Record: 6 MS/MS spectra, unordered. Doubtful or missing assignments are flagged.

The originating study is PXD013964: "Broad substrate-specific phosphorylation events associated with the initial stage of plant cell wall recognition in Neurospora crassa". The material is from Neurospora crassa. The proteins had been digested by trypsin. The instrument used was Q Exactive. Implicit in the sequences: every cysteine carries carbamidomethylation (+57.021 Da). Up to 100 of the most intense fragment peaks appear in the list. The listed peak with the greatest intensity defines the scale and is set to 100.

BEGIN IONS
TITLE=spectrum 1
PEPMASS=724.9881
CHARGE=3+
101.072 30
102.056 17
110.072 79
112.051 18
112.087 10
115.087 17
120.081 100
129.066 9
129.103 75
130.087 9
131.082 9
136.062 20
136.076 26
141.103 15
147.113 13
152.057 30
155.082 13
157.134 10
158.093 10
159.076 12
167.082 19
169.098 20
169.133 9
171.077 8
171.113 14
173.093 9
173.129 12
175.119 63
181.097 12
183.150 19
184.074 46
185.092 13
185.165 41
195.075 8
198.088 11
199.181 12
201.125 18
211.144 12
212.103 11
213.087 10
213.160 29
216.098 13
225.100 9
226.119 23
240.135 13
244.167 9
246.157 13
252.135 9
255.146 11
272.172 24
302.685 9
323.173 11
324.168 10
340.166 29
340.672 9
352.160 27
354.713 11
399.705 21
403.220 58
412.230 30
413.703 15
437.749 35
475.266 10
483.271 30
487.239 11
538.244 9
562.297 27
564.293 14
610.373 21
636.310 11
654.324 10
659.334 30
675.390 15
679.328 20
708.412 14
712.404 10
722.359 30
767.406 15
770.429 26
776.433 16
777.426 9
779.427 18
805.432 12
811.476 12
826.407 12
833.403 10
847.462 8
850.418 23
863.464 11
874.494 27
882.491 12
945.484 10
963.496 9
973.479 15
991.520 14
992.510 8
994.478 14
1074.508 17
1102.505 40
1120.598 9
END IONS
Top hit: RAHAQDFFEPS(+79.97)PKAPS(+79.97)AR at M+1, near certain
Modifications: phosphorylation on S11 and phosphorylation on S16 | Bond coverage: 7 of 17 | Order taken from the database: R1-Q5, P10-S16
Assigned peaks:
m/z 120.08: immonium F
m/z 110.07: immonium H
m/z 175.12: y1
m/z 1102.51: b9
m/z 483.27: y5-H3PO4
m/z 101.07: immonium Q
m/z 412.23: y4-H3PO4
m/z 340.17: b6(2+)
m/z 679.33: b6
m/z 1074.51: a9
m/z 102.06: immonium E
m/z 413.70: b7(2+)
m/z 973.48: b8
m/z 564.29: b5
m/z 708.41: y7-H3PO4
m/z 246.16: y2
m/z 826.41: b7
m/z 487.24: b8(2+)
m/z 354.71: y7-H3PO4(2+)
m/z 112.09: immonium R-NH3
m/z 158.09: y1-NH3

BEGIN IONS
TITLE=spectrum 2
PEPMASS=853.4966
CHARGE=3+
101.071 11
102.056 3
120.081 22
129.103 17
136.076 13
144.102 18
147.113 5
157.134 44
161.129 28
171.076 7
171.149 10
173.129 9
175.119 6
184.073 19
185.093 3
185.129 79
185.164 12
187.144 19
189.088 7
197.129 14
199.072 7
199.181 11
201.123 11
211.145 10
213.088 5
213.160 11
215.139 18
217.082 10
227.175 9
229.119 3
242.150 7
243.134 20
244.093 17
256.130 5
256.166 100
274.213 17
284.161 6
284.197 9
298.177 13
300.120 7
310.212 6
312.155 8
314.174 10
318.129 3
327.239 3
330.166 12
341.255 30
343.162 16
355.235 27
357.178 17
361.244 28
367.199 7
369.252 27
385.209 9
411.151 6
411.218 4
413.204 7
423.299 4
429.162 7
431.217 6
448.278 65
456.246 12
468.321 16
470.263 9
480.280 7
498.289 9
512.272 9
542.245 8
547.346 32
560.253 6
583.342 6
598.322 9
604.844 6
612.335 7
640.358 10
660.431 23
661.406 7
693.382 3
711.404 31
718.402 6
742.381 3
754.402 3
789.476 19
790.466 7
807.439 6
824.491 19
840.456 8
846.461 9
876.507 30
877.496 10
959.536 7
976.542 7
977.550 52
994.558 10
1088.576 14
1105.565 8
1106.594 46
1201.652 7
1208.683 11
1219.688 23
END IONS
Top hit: not identified

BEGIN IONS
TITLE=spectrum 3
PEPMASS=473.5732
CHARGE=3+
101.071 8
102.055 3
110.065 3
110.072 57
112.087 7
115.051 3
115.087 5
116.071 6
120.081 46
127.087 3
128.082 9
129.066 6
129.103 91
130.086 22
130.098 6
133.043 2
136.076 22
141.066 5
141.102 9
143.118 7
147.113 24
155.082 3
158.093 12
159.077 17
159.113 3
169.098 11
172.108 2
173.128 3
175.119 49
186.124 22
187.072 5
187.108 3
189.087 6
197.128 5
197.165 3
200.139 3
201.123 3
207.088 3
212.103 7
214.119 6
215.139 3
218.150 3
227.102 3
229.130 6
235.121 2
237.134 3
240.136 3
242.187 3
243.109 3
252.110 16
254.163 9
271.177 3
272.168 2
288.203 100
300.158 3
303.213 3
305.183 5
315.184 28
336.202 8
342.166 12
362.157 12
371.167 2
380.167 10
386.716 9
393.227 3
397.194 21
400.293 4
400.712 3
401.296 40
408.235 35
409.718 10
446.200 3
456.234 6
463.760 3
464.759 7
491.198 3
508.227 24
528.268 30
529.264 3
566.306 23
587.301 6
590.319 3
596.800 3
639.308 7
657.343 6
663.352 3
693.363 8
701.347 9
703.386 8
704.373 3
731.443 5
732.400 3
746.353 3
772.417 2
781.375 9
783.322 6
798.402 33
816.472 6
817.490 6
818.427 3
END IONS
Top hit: HNQQIPNNHFR(+14.02), toss-up
Assigned peaks:
m/z 110.07: immonium H
m/z 120.08: immonium F
m/z 798.40: y6
m/z 508.23: b4
m/z 252.11: b2
m/z 362.16: b3-H2O
m/z 380.17: b3
m/z 781.38: y6-NH3
m/z 701.35: y5
m/z 336.20: y2
m/z 101.07: immonium Q
m/z 587.30: y4
m/z 456.23: y3-NH3
m/z 237.13: y3(2+)
m/z 491.20: b4-NH3
m/z 172.11: y1-NH3
m/z 371.17: int(NQQ)

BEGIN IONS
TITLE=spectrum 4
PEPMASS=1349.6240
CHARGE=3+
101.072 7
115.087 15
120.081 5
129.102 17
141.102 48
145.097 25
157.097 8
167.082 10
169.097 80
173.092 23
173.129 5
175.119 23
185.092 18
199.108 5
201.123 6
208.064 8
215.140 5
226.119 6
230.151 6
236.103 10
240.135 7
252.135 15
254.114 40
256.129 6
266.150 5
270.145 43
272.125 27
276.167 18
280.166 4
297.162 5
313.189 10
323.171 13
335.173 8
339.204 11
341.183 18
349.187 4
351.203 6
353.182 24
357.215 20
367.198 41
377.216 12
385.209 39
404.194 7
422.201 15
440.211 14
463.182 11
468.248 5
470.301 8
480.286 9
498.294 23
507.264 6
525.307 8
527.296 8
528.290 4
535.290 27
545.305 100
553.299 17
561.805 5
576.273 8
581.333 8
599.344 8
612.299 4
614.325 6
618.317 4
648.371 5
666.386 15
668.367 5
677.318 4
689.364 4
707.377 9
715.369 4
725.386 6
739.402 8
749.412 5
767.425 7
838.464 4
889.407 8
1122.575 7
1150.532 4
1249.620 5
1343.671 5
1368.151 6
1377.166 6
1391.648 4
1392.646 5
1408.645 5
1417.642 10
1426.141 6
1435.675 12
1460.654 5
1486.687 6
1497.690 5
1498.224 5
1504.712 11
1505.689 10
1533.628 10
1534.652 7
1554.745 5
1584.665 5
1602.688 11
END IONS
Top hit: TAPAPSSIIT(+79.97)SAPYSDLTETLTKSPTSSSSSSTS(+79.97)PATTR at M+1, toss-up / TAPAPSSIITSAPYSDLTETLTKSPTSSSS(+79.97)SSTS(+79.97)PATTR at M+1, long shot / TAPAPSSIITSAPYSDLTETLTKS(+79.97)PTSSSS(+79.97)SSTSPATTR at M+1, long shot
These differ only in where the modification sits.
Assigned peaks for the first candidate:
m/z 545.31: y5
m/z 270.15: b3
m/z 254.11: int(PSS-H2O)
m/z 385.21: int(PSSI)
m/z 272.13: int(PSS)
m/z 145.10: a2
m/z 353.18: int(PAPS)
m/z 173.09: b2
m/z 498.29: int(PSSII)
m/z 175.12: y1
m/z 341.18: b4
m/z 276.17: y2
m/z 553.30: int(PAPSSI)
m/z 252.14: b3-H2O
m/z 440.21: int(PAPSS)
m/z 323.17: b4-H2O
m/z 377.22: y3
m/z 1435.68: y15-H3PO4
m/z 463.18: int(PYSD)
m/z 1533.63: y15
m/z 1505.69: y29-NH3(2+)
m/z 313.19: a4
m/z 707.38: b8-H2O
m/z 527.30: y5-H2O
m/z 240.14: int(APA)
m/z 614.33: y6-H3PO4
m/z 256.13: int(APS)
m/z 725.39: b8
m/z 1426.14: y27-H2O(2+)
m/z 266.15: int(PAP)
m/z 612.30: b7
m/z 838.46: b9
m/z 715.37: y7-H3PO4
m/z 677.32: int(PYSDLT)
m/z 1150.53: y12-H3PO4

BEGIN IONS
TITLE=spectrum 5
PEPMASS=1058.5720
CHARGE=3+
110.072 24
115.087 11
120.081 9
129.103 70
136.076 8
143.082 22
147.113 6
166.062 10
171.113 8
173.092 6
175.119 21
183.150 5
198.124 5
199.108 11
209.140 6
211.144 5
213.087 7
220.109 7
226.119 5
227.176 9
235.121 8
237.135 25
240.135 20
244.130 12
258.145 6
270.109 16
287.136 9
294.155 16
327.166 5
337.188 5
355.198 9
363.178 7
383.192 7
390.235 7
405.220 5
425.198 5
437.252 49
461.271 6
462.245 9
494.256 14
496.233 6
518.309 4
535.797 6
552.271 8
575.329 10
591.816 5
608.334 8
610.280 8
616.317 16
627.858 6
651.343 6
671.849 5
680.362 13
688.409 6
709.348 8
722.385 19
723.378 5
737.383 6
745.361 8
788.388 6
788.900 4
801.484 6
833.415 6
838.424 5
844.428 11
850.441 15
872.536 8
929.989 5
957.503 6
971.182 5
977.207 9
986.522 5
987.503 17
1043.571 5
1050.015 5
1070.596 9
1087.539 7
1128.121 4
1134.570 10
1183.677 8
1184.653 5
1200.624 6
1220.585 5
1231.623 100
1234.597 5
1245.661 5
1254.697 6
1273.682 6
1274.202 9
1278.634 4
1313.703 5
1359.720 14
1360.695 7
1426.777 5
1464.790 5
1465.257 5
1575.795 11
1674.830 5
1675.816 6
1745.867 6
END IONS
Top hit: AATPDGLGPHAVILLAVSEKPFHQAVDYVR at M+2, near certain
Modifications: none | Bond coverage: 20 of 29 | Order taken from the database: P4-L7, G8-H10, A11-V12, S18-E19, Y28-V29
Assigned peaks:
m/z 1231.62: y10
m/z 437.25: y3
m/z 110.07: immonium H
m/z 143.08: b2
m/z 175.12: y1
m/z 240.14: int(EK-H2O)
m/z 722.39: y6
m/z 987.50: y8
m/z 270.11: int(PDG)
m/z 616.32: y10(2+)
m/z 850.44: y7
m/z 494.26: y8(2+)
m/z 1359.72: y11
m/z 680.36: y11(2+)
m/z 244.13: b3
m/z 1575.80: y13
m/z 115.09: a2
m/z 199.11: int(TP)
m/z 1134.57: y9
m/z 227.18: int(IL)
m/z 355.20: int(EKP)
m/z 120.08: immonium F
m/z 136.08: immonium Y
m/z 235.12: int(PH)
m/z 171.11: int(GL)
m/z 552.27: y4
m/z 363.18: int(GPHA)
m/z 383.19: int(PDGL)
m/z 1087.54: b12
m/z 213.09: int(PD)
m/z 833.42: y7-NH3
m/z 258.15: int(EK)
m/z 788.39: y13(2+)
m/z 1200.62: b13
m/z 1745.87: y15
m/z 173.09: int(AT)
m/z 651.34: y5
m/z 1273.68: y23(2+)
m/z 226.12: b3-H2O
m/z 1313.70: b14
m/z 1674.83: y14
m/z 1426.78: b15
m/z 929.99: y16(2+)
m/z 591.82: b13-H2O(2+)
m/z 1464.79: y27(2+)
m/z 986.52: y17(2+)
m/z 337.19: int(EKP-H2O)
m/z 671.85: y11-NH3(2+)
m/z 518.31: int(PHAVI)
m/z 1128.12: y20(2+)

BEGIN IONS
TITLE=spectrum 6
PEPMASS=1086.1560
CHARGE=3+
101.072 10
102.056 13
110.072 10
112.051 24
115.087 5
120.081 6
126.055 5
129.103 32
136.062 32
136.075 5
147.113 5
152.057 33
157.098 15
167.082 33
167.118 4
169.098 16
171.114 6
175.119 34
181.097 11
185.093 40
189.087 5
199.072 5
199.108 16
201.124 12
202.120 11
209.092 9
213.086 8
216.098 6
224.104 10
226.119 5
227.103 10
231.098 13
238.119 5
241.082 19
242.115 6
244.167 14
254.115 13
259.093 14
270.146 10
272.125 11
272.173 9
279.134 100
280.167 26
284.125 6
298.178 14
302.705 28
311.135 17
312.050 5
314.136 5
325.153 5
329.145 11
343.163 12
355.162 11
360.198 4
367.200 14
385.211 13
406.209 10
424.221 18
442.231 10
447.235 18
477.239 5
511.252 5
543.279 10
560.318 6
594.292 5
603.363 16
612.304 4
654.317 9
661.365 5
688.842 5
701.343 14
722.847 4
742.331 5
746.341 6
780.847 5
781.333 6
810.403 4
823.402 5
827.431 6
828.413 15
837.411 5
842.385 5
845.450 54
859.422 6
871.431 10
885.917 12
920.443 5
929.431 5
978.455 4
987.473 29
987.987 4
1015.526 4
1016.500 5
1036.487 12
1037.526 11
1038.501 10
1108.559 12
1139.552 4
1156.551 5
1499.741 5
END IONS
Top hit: GSPSLSTSQPSSAISPLS(+79.97)PSGHTS(+79.97)PSTLSANR at M+1, toss-up / GSPSLSTSQPSSAISPLS(+79.97)PS(+79.97)GHTSPSTLSANR at M+1, long shot / GSPSLSTSQPSSAISPLS(+79.97)PSGHT(+79.97)SPSTLSANR at M+1, long shot / GSPSLSTSQPSSAISPLSPS(+79.97)GHTS(+79.97)PSTLSANR at M+1, long shot
These differ only in where the modification sits.
Assigned peaks for the first candidate:
m/z 845.45: y8
m/z 175.12: y1
m/z 280.17: int(PSL-H2O)
m/z 424.22: b5-H2O
m/z 447.24: y4
m/z 311.14: b4-H2O
m/z 828.41: y8-NH3
m/z 298.18: int(PSL)
m/z 385.21: int(SPSL)
m/z 254.12: int(SPS-H2O)
m/z 885.92: y17-H3PO4(2+)
m/z 343.16: int(PSSA)
m/z 272.13: int(SPS)
m/z 329.15: b4
m/z 110.07: immonium H
m/z 101.07: immonium Q
m/z 224.10: b3-H2O
m/z 543.28: int(PSSAIS)
m/z 442.23: b5
m/z 242.12: b3
m/z 560.32: y5
m/z 827.43: y8-H2O
m/z 746.34: y14(2+)
m/z 511.25: b6-H2O
m/z 661.37: y6
m/z 780.85: y15-H3PO4(2+)
m/z 929.43: y18-H3PO4(2+)
m/z 612.30: b7-H2O
m/z 1015.53: y10-H3PO4
m/z 360.20: y3